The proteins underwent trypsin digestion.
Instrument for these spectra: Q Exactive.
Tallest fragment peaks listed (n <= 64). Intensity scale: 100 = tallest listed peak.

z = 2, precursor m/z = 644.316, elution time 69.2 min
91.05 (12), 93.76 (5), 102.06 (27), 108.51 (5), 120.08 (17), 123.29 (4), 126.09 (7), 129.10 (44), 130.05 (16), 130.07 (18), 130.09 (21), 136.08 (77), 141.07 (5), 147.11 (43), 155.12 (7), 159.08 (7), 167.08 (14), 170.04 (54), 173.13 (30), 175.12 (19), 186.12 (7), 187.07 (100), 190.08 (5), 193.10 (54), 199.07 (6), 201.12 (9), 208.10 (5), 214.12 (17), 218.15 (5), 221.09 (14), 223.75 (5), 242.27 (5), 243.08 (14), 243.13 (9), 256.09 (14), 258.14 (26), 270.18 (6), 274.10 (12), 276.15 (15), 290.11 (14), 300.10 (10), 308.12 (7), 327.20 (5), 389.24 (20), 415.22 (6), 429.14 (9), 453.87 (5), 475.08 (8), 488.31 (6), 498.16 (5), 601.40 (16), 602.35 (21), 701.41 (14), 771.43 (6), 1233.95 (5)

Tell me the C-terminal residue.
K = lysine.

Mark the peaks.
y1+ at 147.11, y2+ at 276.15, y3+ at 389.24, y4+ at 488.31, y5+ at 602.35, y6+ at 701.41, b2+ at 243.08, b3+ at 300.10, b4+ at 429.14, y1-H2O+ at 129.10, y1-NH3+ at 130.09, y2-H2O+ at 258.14, b5-H2O+ at 498.16, internal-GES-H2O at 256.09, internal-GES at 274.10, internal-NVI at 327.20, immonium E at 102.06

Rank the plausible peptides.
[-17.0265]-QMGESAVNVIEK
P(correct): 0.99
Next best: none

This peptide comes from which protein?
Beta-ketoacyl-[acyl-carrier-protein] synthase III (fabH, A0A0B6AMK1), residues 212 to 223.

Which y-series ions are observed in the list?
y1, y2, y3, y4, y5 and y6.

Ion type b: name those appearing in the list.
b2, b3 and b4.